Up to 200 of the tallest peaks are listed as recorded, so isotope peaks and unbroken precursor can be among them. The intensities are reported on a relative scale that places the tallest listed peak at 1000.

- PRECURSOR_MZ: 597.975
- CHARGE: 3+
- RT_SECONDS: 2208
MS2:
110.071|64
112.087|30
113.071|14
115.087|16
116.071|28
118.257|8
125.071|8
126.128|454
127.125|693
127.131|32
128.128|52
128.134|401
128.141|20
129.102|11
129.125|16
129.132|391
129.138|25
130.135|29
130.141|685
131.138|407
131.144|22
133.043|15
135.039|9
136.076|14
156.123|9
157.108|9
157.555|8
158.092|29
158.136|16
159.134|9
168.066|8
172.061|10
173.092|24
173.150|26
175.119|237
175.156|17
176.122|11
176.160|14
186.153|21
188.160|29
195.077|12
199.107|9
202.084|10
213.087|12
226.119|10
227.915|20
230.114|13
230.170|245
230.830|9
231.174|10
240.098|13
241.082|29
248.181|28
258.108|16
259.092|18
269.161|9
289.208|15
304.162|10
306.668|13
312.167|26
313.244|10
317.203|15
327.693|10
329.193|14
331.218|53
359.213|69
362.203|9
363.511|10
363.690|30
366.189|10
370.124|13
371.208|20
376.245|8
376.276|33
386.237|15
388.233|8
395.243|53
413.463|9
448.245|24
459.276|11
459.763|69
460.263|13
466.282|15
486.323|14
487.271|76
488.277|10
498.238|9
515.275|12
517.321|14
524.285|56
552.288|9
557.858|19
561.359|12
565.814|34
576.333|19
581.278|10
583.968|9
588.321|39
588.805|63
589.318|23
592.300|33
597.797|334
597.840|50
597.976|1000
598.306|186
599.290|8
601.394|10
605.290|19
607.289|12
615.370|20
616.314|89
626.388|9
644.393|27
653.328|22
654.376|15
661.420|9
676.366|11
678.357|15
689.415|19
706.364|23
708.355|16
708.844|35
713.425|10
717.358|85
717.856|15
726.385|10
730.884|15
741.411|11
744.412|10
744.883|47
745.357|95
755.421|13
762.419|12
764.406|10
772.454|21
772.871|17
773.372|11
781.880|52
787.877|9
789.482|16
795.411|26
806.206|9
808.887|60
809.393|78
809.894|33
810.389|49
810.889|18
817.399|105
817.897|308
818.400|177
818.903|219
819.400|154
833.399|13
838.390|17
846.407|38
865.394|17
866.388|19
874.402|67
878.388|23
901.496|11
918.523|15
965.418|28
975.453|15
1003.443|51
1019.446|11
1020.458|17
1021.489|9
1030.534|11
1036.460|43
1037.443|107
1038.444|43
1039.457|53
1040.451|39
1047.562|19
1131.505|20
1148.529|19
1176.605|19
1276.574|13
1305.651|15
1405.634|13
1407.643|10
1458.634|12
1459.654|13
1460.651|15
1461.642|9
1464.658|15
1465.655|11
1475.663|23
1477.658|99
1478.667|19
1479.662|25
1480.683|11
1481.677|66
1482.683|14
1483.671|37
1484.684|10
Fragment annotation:
175.119	y1 +R
304.162	y2 +E
661.420	y3 +K(+229.16)
331.218	y3(2+)
789.482	y4 +Q
395.243	y4(2+)
918.523	y5 +E
459.763	y5(2+)
1047.562	y6 +E
524.285	y6(2+)
1176.605	y7 +E
588.805	y7(2+)
1305.651	y8 +E
653.328	y8(2+)
717.358	y9(2+) +Q
359.213	b1 +(+229.16)-E
487.271	b2 +Q
616.314	b3 +E
745.357	b4 +E
874.402	b5 +E
1003.443	b6 +E
1131.505	b7 +Q
744.883	b8(2+) +K(+229.16)
157.108	y1-H2O
158.092	y1-NH3
644.393	y3-NH3
772.454	y4-NH3
386.237	y4-H2O(2+)
901.496	y5-NH3
1030.534	y6-NH3
515.275	y6-H2O(2+)
708.355	y9-H2O(2+)
708.844	y9-NH3(2+)
459.276	a2
588.321	a3
846.407	a5
975.453	a6
592.300	prec-NH3(3+)
597.976	prec(3+)
615.370	internal-EQK(+229.16)
744.412	internal-EEQK(+229.16)
112.087	immonium R-NH3
230.170	intact tag
126.128	reporter
127.125	reporter
127.131	reporter
128.128	reporter
128.134	reporter
128.141	reporter
129.125	reporter
129.132	reporter
129.138	reporter
130.135	reporter
130.141	reporter
131.138	reporter
131.144	reporter
176.122	y1 13C
231.174	intact tag 13C
460.263	y5(2+) 13C
488.277	b2 13C
598.306	prec(3+) 13C
717.856	y9(2+) 13C
Peptide call: (+229.16)-EQEEEEQK(+229.16)ER
P(correct): 99%
Close rivals: none close
Modifications: a TMT 6/10/11-plex tag on the N-terminus and a TMT 6/10/11-plex tag on K8
Calculated mass: 1790.9052 Da
Matched intensity: 62%
Backbone bonds with an ion: 9 of 9
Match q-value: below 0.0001
Protein: Apoptotic chromatin condensation inducer in the nucleus (ACIN1, Q9UKV3)
Species: Homo sapiens
Precursor neutral mass: 1790.903 Da
Order not fixed by the main ion series: none

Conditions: In terms of species, the sample is from Homo sapiens. Experimental condition: strain: HEK293; material: cell lysate; treatment: anti-myc co-immunoprecipitation (PMP22 bait); extract: anti-myc immunoprecipitate; method: TMT 6-plex, MudPIT LC-MS/MS. Enzymatic digestion was performed using trypsin. Precursor fragmentation: HCD.